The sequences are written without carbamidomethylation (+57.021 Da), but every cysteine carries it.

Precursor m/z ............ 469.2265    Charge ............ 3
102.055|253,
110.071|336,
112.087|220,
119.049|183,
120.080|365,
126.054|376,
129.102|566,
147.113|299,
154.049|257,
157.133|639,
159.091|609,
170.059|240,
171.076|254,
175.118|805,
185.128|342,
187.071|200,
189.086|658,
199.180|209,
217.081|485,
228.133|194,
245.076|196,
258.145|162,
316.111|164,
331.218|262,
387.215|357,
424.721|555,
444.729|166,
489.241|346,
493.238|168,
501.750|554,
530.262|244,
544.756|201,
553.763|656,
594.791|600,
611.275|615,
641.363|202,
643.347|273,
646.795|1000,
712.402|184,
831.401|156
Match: IADEEGMLSERR
Match confidence: 99%
Other possibilities: none found
Monoisotopic mass: 1404.6667 Da
Error: -6.4 ppm
Bonds covered: 7 of 11
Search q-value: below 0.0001
Taxon: Nitrospira moscoviensis
Neutral mass: 1404.658 Da
Ion assignments: {"102.055": "imm(E)", "112.087": "imm(R-NH3)", "157.133": "a(2)", "175.118": "y(1)", "185.128": "b(2)", "187.071": "int(AD)", "189.086": "int(SE-CO)", "217.081": "int(SE)", "245.076": "int(DE)", "316.111": "int(ADE)", "331.218": "y(2)", "424.721": "y(7)^2+", "489.241": "y(8)^2+", "530.262": "y(4)-NH3", "544.756": "y(9)-H2O^2+", "553.763": "y(9)^2+", "611.275": "y(10)^2+", "643.347": "y(5)-NH3", "646.795": "y(11)^2+"}

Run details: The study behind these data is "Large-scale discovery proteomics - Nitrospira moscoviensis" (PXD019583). The biological source of the sample is Nitrospira moscoviensis. Recorded for this sample: run type: fraction series; strain: M-1; genome: NZ_CP011801.1; material: cells; medium: NOB mineral salts medium with nitrite; setting: membrane bioreactor, steady state; extract: soluble protein fraction, high pH reversed-phase fractionated; fraction: high pH fraction 8. The digest was prepared with trypsin. Acquisition instrument: Q Exactive.